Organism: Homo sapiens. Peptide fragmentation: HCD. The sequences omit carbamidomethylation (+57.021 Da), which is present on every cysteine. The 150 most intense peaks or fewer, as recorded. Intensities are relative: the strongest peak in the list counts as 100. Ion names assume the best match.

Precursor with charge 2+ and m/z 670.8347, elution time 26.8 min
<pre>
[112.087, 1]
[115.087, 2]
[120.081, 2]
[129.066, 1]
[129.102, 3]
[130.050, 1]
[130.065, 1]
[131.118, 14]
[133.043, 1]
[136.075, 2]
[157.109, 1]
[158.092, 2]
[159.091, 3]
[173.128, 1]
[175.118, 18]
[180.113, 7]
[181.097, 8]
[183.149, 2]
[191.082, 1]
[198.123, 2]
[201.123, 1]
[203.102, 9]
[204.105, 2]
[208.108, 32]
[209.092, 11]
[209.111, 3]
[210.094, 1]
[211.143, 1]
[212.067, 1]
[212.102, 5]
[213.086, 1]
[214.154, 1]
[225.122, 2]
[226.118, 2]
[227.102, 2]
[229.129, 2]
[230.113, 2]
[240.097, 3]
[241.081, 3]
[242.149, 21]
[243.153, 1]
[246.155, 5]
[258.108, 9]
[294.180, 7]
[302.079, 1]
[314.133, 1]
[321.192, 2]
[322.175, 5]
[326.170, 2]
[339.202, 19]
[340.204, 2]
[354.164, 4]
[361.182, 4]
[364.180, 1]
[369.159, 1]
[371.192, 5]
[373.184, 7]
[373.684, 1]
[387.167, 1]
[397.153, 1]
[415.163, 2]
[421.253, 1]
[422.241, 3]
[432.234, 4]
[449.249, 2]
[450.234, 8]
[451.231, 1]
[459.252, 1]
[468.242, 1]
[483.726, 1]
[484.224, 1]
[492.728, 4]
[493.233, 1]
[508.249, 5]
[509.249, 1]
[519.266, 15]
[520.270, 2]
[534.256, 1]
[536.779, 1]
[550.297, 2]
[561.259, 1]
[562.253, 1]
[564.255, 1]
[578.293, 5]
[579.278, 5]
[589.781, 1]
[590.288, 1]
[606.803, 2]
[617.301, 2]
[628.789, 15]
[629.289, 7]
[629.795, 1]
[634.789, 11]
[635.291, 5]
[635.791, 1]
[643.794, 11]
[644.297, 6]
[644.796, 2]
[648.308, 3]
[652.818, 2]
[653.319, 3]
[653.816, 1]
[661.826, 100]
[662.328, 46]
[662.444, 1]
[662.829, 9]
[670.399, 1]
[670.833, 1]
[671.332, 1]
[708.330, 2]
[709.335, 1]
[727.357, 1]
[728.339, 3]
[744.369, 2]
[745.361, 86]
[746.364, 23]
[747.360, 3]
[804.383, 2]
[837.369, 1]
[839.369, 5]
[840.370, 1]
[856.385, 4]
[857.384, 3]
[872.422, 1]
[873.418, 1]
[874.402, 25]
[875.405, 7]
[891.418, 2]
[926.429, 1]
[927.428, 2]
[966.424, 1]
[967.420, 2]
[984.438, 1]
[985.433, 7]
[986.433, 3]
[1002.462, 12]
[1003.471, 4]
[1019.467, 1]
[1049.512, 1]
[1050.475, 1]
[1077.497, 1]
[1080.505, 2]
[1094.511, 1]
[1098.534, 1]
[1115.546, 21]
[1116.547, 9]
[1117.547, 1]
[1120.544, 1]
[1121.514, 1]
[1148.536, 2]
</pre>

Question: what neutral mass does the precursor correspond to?
1339.655 Da, calculated as (m/z − 1.00728) × 2.

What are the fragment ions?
[(112.09, "imm(R-NH3)"), (157.11, "y1-H2O"), (158.09, "y1-NH3"), (159.09, "imm(W)"), (175.12, "y1"), (183.15, "PL-CO internal"), (198.12, "a2"), (208.11, "b2-H2O"), (209.09, "b2-NH3"), (209.11, "b2-H2O iso1"), (210.09, "b2-NH3 iso1"), (211.14, "PL internal"), (214.15, "LQ-CO internal"), (226.12, "b2"), (227.10, "EP internal"), (229.13, "y2-NH3"), (230.11, "QE-CO internal"), (240.10, "QE-H2O internal"), (242.15, "LQ internal"), (243.15, "LQ internal iso1"), (246.16, "y2"), (258.11, "QE internal"), (314.13, "PES internal"), (321.19, "b3-H2O"), (322.18, "b3-NH3"), (339.20, "b3"), (340.20, "b3 iso1"), (364.18, "y6-H2O^2+"), (371.19, "LQE internal"), (373.18, "y6^2+"), (373.68, "y6^2+ iso1"), (432.23, "y3"), (449.25, "b4-H2O"), (450.23, "b4-NH3"), (468.24, "PLQE internal"), (492.73, "y8-H2O^2+"), (493.23, "y8-H2O^2+ iso1"), (519.27, "y4"), (520.27, "y4 iso1"), (578.29, "b5-H2O"), (579.28, "b5-NH3"), (606.80, "y10^2+"), (648.31, "y5"), (661.83, "precursor-H2O^2+"), (662.33, "precursor-H2O^2+ iso1"), (662.83, "precursor-H2O^2+ iso2"), (670.83, "precursor^2+"), (671.33, "precursor^2+ iso1"), (727.36, "y6-H2O"), (728.34, "y6-NH3"), (745.36, "y6"), (746.36, "y6 iso1"), (804.38, "b7-H2O"), (856.39, "y7-H2O"), (857.38, "y7-H2O iso1"), (874.40, "y7"), (875.41, "y7 iso1"), (891.42, "b8-H2O"), (985.43, "y8-NH3"), (986.43, "y8-NH3 iso1"), (1002.46, "y8"), (1003.47, "y8 iso1"), (1077.50, "b9-H2O"), (1115.55, "y9"), (1116.55, "y9 iso1"), (1117.55, "y9 iso2"), (1148.54, "b10-H2O")]

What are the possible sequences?
QPLQEPESWAR [0.99]

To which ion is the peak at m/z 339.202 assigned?
That peak, m/z 339.202, is b3: the first 3 residues (QPL), charge 1+.

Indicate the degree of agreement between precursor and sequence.
m/z calculated: 670.8333. Resulting error: +2.1 ppm.

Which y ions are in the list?
y1, y2, y3, y4, y5, y6, y7, y8, y9 and y10.